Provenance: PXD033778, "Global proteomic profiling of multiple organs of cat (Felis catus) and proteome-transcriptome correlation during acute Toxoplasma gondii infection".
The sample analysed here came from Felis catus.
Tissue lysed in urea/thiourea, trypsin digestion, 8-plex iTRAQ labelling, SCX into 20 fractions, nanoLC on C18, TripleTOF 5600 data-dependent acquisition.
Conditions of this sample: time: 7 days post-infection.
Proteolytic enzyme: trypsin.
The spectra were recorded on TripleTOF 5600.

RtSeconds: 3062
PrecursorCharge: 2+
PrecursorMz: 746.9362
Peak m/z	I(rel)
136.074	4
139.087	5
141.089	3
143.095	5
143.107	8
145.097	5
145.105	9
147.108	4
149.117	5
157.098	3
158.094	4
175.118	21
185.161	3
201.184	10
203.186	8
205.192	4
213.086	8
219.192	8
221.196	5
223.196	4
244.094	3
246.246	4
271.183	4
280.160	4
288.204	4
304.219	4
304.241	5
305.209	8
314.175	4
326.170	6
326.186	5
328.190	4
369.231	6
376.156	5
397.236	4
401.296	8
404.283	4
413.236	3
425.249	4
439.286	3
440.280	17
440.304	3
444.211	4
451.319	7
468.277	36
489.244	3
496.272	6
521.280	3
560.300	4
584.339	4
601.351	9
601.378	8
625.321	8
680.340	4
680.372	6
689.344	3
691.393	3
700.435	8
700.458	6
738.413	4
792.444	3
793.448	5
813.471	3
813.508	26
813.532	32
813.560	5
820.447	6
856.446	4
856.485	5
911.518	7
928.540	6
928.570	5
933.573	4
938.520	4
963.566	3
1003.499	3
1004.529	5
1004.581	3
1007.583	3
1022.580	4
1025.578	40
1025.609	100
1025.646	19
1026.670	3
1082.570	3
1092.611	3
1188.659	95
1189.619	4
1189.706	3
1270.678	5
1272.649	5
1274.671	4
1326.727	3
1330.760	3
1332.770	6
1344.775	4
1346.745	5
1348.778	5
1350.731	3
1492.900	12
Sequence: [+304.2054]-YPDLVAELLR
Certainty: near certain
Alternative assignments: none
Formula: C62[13C]7H113N16[15N]O19
Theoretical neutral mass: 1491.8604 Da
Mass error: -1.7 ppm
Cleavages seen: 7 of 9
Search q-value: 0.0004
Stretches of unproven order: A6-L8
Ion assignments: 175.118: y1; 288.204: y2; 601.378: y5; 700.435: y6; 813.508: y7; 928.540: y8; 1025.609: y9; 468.277: b1; 793.448: b4; 158.094: y1-NH3; 584.339: y5-NH3; 911.518: y8-NH3; 1007.583: y9-H2O; 440.280: a1; 738.413: p-NH3^2+; 326.170: int. PDL; 328.190: int. DLV; 625.321: int. PDLVAE; 136.074: Imm-Y